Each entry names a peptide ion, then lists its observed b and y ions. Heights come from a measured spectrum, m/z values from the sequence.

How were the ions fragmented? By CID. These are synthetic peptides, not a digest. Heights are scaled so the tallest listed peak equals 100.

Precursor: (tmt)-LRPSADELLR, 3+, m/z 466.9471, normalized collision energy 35
[435.26 100] b6 2+
[556.32 65] b8 2+
[612.86 58] b9 2+
[499.78 51] b7 2+
[530.33 38] y4
[175.12 17] y1
[401.29 17] y3
[645.36 13] y5
[250.18 12] b2 2+
[450.74 7] y8 2+
[900.48 7] y8
[402.22 6] y7 2+
[716.39 6] y6
[288.20 5] y2
[343.25 4] b1
[803.43 4] y7
[1111.63 4] b8
[342.22 3] b4 2+
[377.74 3] b5 2+
[528.79 1] y9 2+
[998.55 1] b7

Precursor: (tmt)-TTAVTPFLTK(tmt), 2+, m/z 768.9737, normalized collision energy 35
[834.53 100] y5
[703.42 68] b5
[602.37 64] b4
[935.58 50] y6
[503.30 49] b3
[1034.64 25] y7
[477.32 24] y2
[432.27 17] b2
[376.28 14] y1
[1206.73 14] y9
[590.41 13] y3
[1105.68 12] y8
[737.48 10] y4
[947.54 9] b7
[1060.62 8] b8
[331.22 6] b1
[1161.67 6] b9

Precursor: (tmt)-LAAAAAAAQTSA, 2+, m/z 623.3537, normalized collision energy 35
[556.37 100] b4
[769.48 100] b7
[698.44 70] b6
[968.57 70] b9
[485.33 60] b3
[548.27 60] y6
[840.51 60] b8
[477.23 50] y5
[343.25 30] b1
[761.38 30] y9
[278.13 20] y3
[406.19 20] y4
[690.34 20] y8
[903.45 20] y11
[1069.62 20] b10
[414.29 10] b2
[832.42 10] y10

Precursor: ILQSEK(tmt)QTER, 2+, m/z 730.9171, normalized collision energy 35
[674.38 100] y9 2+
[617.83 86] y8 2+
[1286.72 72] b9
[445.77 70] y5 2+
[553.80 35] y7 2+
[1106.60 35] y7
[533.27 31] y4
[1056.63 21] b7
[890.53 19] y5
[1234.66 17] y8
[928.57 16] b6
[1157.67 14] b8
[405.21 12] y3
[528.82 12] b7 2+
[442.27 11] b4
[510.29 11] y6 2+
[571.31 11] b5
[643.86 11] b9 2+
[355.23 8] b3
[1019.57 8] y6
[304.16 6] y2
[579.34 4] b8 2+
[464.79 1] b6 2+

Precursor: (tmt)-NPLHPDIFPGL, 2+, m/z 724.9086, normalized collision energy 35
[582.32 100] b8 2+
[508.79 59] b7 2+
[691.41 54] b4
[1163.64 46] b8
[659.36 34] b10 2+
[452.25 29] b6 2+
[1016.57 19] b7
[286.18 18] y3
[758.41 17] y7
[433.24 13] y4
[554.35 10] b3
[630.85 7] b9 2+
[903.49 7] b6
[661.36 4] y6
[344.21 3] b1
[895.47 3] y8
[441.27 2] b2
[553.31 2] y10 2+
[1008.55 2] y9
[1105.60 2] y10
[546.33 1] y5

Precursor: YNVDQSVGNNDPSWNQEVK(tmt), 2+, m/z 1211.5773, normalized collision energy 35
[1616.79 100] y12
[846.49 96] y5
[1216.65 63] y8
[1331.68 49] y9
[376.28 41] y1
[1032.57 37] y6
[1445.72 36] y10
[732.45 30] y4
[604.39 28] y3
[475.34 27] y2
[806.37 25] b7
[1559.77 23] y11
[1802.89 22] y14
[1715.85 19] y13
[1091.48 16] b10
[1119.60 14] y7
[965.98 13] y15 2+
[620.27 12] b5
[707.30 11] b6
[377.18 10] b3
[808.90 10] y12 2+
[901.95 10] y14 2+
[977.43 10] b9
[858.43 7] y13 2+
[1576.67 7] b14
[1130.05 6] y18 2+
[492.21 5] b4
[863.39 5] b8
[1690.71 5] b15
[1023.49 4] y16 2+
[723.36 2] y10 2+
[780.39 2] y11 2+
[1073.02 2] y17 2+
[1390.59 2] b13
[1930.95 2] y15
[1947.81 2] b17

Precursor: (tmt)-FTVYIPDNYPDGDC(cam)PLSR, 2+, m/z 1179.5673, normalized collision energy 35
[1505.63 100] y13
[853.50 83] b5
[740.42 73] b4
[804.37 54] y7
[632.32 53] y5
[1293.55 40] y11
[577.35 28] b3
[1065.58 28] b7
[1554.77 27] b11
[1726.82 20] b13
[1781.78 16] y15
[1016.45 13] y9
[1618.72 12] y14
[478.29 11] b2
[1342.69 10] b9
[1981.90 6] y17
[377.24 5] b1
[1880.85 4] y16
[472.29 3] y4
[1408.58 3] y12
[1886.85 2] b14
[809.86 1] y14 2+
[919.39 1] y8
[950.55 1] b6

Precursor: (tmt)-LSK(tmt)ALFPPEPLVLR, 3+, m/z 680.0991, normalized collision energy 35
[486.34 100] b5 2+
[559.87 94] b6 2+
[920.56 82] y8
[597.41 50] y5
[721.44 47] b9 2+
[429.79 32] b4 2+
[1118.73 28] b6
[823.50 25] y7
[1067.62 19] y9
[460.78 18] y8 2+
[848.52 17] y13 2+
[826.51 13] b11 2+
[430.29 12] b2
[608.40 11] b7 2+
[876.05 11] b12 2+
[971.67 10] b5
[394.28 9] b3 2+
[932.59 6] b13 2+
[343.25 4] b1
[412.26 3] y7 2+
[534.32 3] y9 2+
[726.45 3] y6
[769.97 3] b10 2+
[858.58 3] b4
[1180.71 3] y10
[805.01 2] y12 2+
[1251.75 2] y11
[787.54 1] b3

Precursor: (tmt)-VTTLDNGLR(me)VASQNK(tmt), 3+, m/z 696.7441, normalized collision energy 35
[665.39 100] y10 2+
[759.45 38] b5
[880.50 16] y14 2+
[722.91 11] y11 2+
[656.89 10] b10 2+
[644.42 8] b4
[776.45 6] y5
[329.24 5] b1
[875.51 5] y6
[930.51 5] b7
[531.33 4] b3
[705.41 4] y4
[490.32 3] y2
[608.37 3] y9 2+
[779.45 3] y12 2+
[1043.59 3] b8
[376.28 2] y1
[430.29 2] b2
[523.32 2] y7 2+
[607.36 2] b9 2+
[618.38 2] y3
[829.97 2] y13 2+
[856.98 2] b14 2+
[873.49 2] b6
[579.86 1] y8 2+
[799.96 1] b13 2+

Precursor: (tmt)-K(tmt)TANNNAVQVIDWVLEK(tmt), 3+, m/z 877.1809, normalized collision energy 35
[1006.57 100] b14 2+
[700.41 84] b9 2+
[749.94 80] b10 2+
[618.40 76] y3
[864.00 68] b12 2+
[957.04 64] b13 2+
[1018.58 60] y6
[636.38 52] b8 2+
[1063.11 50] b15 2+
[903.55 45] y5
[1131.66 45] y7
[717.47 43] y4
[586.84 42] b7 2+
[806.48 40] b11 2+
[1127.63 38] b16 2+
[505.32 33] y2
[551.32 27] b6 2+
[587.43 25] b1
[376.28 23] y1
[1230.73 17] y8
[1271.75 13] b8
[1358.79 13] y9
[936.01 8] y14 2+
[1172.68 7] b7
[494.30 4] b5 2+
[1101.64 3] b6
[1399.81 3] b9
[1457.86 3] y10
[1498.87 3] b10
[688.48 2] b2
[759.51 2] b3
[987.60 2] b5
[437.28 1] b4 2+
[1528.89 1] y11
[1726.99 1] b12

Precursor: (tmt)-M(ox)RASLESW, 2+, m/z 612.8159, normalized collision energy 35
[467.25 100] b6 2+
[510.77 54] b7 2+
[292.13 30] y2
[534.26 23] y4
[533.31 22] b2
[848.43 19] y7
[933.50 17] b6
[205.10 13] y1
[421.17 13] y3
[692.33 12] y6
[1020.53 12] b7
[402.73 11] b5 2+
[377.21 8] b1
[691.38 8] b4
[804.46 7] b5
[346.19 6] b4 2+
[424.72 6] y7 2+
[621.29 2] y5

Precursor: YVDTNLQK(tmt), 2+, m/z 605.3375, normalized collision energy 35
[504.33 100] y2
[376.28 75] y1
[617.42 36] y3
[706.34 34] b6
[947.54 29] y6
[474.27 21] y6 2+
[731.46 20] y4
[593.26 19] b5
[834.40 19] b7
[479.21 14] b4
[832.51 14] y5
[378.17 11] b3
[523.81 10] y7 2+
[263.14 9] b2
[416.76 7] y5 2+
[366.23 4] y4 2+

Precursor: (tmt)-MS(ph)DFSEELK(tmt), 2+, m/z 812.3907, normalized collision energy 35
[981.55 100] y6
[376.28 46] y1
[1096.57 44] y7
[643.24 42] b3
[489.36 37] y2
[618.40 26] y3
[834.48 26] y5
[790.30 25] b4
[747.45 24] y4
[1135.42 14] b7
[361.21 13] b1
[1248.51 12] b8
[528.21 9] b2
[1006.38 8] b6
[1263.57 5] y8
[877.34 3] b5
[491.28 2] y6 2+

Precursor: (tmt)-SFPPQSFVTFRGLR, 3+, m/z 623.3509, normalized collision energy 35
[464.27 100] b2
[702.89 89] y12 2+
[847.47 79] b13 2+
[776.43 41] y13 2+
[848.51 32] y7
[762.41 21] b11 2+
[317.20 18] b1
[654.36 15] y11 2+
[786.43 15] b5
[873.47 15] b6
[345.22 14] y3
[561.32 14] b3
[790.92 14] b12 2+
[605.84 12] y10 2+
[749.44 12] y6
[498.29 9] y8 2+
[501.33 8] y4
[541.81 8] y9 2+
[648.39 6] y5
[1020.54 6] b7
[324.70 3] y5 2+
[375.22 3] y6 2+
[424.76 3] y7 2+
[658.38 3] b4
[995.58 3] y8
[1082.61 3] y9
[1119.60 3] b8
[175.12 2] y1
[288.20 2] y2